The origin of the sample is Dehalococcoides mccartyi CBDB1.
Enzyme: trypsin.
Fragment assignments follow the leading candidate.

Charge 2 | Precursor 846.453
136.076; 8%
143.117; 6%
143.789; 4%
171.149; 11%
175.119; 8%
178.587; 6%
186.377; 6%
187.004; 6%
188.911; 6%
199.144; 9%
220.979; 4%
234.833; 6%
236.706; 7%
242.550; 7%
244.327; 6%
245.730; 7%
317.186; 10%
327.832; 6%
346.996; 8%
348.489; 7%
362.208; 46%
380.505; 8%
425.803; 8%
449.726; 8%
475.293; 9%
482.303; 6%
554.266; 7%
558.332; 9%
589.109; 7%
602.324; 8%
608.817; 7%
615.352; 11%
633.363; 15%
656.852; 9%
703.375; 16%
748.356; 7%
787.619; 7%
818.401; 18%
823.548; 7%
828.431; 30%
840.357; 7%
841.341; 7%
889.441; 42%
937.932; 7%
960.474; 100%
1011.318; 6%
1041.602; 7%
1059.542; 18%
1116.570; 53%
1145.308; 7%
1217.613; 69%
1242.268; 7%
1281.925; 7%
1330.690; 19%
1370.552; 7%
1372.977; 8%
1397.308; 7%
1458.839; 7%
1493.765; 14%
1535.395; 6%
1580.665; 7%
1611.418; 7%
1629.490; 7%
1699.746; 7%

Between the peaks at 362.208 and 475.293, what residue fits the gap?
Gap of 113.085 observed, consistent with residue mass 113.084 for leucine or isoleucine (L/I).

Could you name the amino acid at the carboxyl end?
Arginine, i.e. R.

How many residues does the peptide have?
16 residues in total.

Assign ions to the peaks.
y1 +R	175.119
y5	602.324
y6 +T	703.375
y7 +D	818.401
y8 +A	889.441
y9 +A	960.474
y10 +V	1059.542
y11 +G	1116.570
y12 +T	1217.613
y13 +L	1330.690
y14 +Y	1493.765
b2 +VV	199.144
b3 +Y	362.208
b4 +L	475.293
b6 +TG	633.363
y13-18^2	656.852
b5-18	558.332
b6-18	615.352
a2	171.149
imm. Y	136.076

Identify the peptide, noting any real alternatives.
VVYLTGVAADTAENIR 0.99